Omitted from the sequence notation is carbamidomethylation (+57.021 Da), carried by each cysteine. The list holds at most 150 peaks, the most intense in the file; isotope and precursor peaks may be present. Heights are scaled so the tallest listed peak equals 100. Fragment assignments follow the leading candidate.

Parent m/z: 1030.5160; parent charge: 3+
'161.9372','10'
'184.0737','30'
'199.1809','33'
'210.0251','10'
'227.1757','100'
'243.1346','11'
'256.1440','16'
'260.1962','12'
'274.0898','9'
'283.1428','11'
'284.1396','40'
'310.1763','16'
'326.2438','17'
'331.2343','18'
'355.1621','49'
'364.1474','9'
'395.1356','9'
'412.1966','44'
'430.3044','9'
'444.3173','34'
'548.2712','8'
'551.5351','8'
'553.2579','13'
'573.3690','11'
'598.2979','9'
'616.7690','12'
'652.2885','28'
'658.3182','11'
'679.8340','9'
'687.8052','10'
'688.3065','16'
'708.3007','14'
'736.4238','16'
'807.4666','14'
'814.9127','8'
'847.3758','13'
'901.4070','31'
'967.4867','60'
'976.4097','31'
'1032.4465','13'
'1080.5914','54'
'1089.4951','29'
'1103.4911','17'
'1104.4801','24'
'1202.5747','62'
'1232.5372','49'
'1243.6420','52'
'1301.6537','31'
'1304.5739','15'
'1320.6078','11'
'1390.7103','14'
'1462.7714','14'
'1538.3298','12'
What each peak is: y2 +IK = 260.1962, y3 +A = 331.2343, y4 +L = 444.3173, y5 +E = 573.3690, y6 +Y = 736.4238, y7 +A = 807.4666, y8 +C = 967.4867, y9 +L = 1080.5914, y10 +Y = 1243.6420, y11 +F = 1390.7103, b2 +LL = 227.1757, b3 +V = 326.2438, b15++ = 814.9127, a2 = 199.1809, int(CAY) = 395.1356, int(PYSHI) = 598.2979
Possible peptides:
1. LLVPYSHITSDMAEAAFYLCAYELAIK (confidence 0.99)
Mods: only the fixed ones
Molecular formula: C143H217N31O41S2
Calculated monoisotopic mass: 3088.5290 Da
Error: -0.9 ppm
Matched intensity: 38%
Protein match: Multiple inositol polyphosphate phosphatase 1 (LOC106577007, A0A1S3N460)
Position in protein: 250-276
Protein's organism: Salmo salar
Neutral mass: 3088.526 Da
Stretches of unproven order: P4-A15, I26-K27

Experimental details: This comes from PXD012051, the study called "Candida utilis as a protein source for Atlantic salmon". The origin of the sample is Salmo salar. Sample conditions: material: blood plasma. Enzyme used for proteolysis: trypsin. MS used: Q Exactive.